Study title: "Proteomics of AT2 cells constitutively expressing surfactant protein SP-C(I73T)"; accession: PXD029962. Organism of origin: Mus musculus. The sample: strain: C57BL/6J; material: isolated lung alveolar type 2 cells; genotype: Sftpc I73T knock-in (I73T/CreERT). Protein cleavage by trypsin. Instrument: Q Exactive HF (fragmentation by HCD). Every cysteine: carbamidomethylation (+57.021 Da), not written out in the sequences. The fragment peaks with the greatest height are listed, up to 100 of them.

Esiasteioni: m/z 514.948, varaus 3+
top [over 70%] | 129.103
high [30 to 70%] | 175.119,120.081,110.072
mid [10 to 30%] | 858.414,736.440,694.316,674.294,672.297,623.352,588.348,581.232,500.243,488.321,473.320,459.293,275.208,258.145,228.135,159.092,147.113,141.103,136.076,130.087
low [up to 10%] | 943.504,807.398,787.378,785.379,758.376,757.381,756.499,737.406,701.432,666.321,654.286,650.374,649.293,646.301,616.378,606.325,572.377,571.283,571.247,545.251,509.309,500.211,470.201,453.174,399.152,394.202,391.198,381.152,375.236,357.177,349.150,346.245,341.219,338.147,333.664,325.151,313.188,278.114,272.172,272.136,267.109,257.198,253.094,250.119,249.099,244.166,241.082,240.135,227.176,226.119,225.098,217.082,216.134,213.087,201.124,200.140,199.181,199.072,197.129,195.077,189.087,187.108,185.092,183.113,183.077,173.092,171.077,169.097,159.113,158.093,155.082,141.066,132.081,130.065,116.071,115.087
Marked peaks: 110.072 Imm-H; 129.103 y1-18; 130.087 y1-17; 136.076 Imm-Y; 147.113 y1; 173.092 a2; 183.077 b2-18; 257.198 y2-18; 275.208 y2; 338.147 b3; 341.219 int LLN; 346.245 y3; 349.150 int NYA; 357.177 int DQL; 381.152 int HDQ; 391.198 int LNY; 453.174 b4; 509.309 y4; 581.232 b5; 606.325 y5-17; 623.352 y5; 666.321 a6; 694.316 b6; 736.440 y6; 807.398 b7
Putative peptide: AEHDQLLLNYAKK
Match probability: 99%
Also possible: -
Molecular formula: C69H111N19O21 | Intensity explained: 37% | Bond coverage: 10 of 12 | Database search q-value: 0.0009 | From protein: Lamin-B1 (Lmnb1, P14733) | Measured neutral mass: 1541.822 Da